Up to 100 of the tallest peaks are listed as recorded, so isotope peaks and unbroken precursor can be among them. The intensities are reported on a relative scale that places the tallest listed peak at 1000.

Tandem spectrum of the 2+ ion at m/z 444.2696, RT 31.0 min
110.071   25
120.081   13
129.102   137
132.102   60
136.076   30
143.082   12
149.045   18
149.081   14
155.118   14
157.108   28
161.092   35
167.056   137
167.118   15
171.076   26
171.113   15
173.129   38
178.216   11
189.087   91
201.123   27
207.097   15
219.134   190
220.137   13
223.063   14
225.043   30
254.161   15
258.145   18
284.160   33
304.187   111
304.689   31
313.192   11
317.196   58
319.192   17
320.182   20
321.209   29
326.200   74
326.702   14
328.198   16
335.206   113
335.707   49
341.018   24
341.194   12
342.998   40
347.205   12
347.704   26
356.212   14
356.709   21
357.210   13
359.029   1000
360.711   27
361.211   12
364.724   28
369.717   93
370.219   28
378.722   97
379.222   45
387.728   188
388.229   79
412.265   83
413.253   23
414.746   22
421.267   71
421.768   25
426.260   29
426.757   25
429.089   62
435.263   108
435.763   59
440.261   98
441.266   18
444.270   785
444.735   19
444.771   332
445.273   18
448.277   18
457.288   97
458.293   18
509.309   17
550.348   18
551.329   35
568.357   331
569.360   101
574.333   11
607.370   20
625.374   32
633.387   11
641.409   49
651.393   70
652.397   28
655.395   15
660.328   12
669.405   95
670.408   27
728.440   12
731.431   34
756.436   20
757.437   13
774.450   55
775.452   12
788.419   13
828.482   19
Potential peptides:
1. RPSVKTSL (99%)
Modified residues: none | Theoretical neutral mass: 886.5236 Da | Precursor error: +1.2 ppm | Explained intensity: 51% | Bond coverage: 7 of 7 | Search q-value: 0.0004 | Protein's organism: Homo sapiens | Precursor neutral mass: 886.525 Da | Order taken from the database: none
Fragment annotation: 132.102 y1 | 201.123 y2-H2O | 219.134 y2 | 220.137 y2 M+1 | 254.161 b2 | 284.160 PSV internal | 320.182 y3 | 326.200 b6-H2O(2+) | 326.702 b6-H2O(2+) M+1 | 335.206 b6(2+) | 335.707 b6(2+) M+1 | 341.194 b3 | 369.717 b7-H2O(2+) | 370.219 b7-H2O(2+) M+1 | 378.722 b7(2+) | 379.222 b7(2+) M+1 | 412.265 a4 | 435.263 precursor-H2O(2+) | 435.763 precursor-H2O(2+) M+1 | 440.261 b4 | 441.266 b4 M+1 | 444.270 precursor(2+) | 444.771 precursor(2+) M+1 | 445.273 precursor(2+) M+2 | 448.277 y4 | 550.348 b5-H2O | 551.329 b5-NH3 | 568.357 b5 | 569.360 b5 M+1 | 641.409 a6 | 651.393 b6-H2O | 652.397 b6-H2O M+1 | 669.405 b6 | 670.408 b6 M+1 | 728.440 a7 | 731.431 y7 | 756.436 b7 | 757.437 b7 M+1

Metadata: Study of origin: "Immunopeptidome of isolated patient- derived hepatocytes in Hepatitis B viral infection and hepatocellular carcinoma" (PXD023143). Taxon: Homo sapiens. The peptides were analyzed without enzymatic digestion. Note that the data were acquired on Orbitrap Fusion Lumos with HCD fragmentation.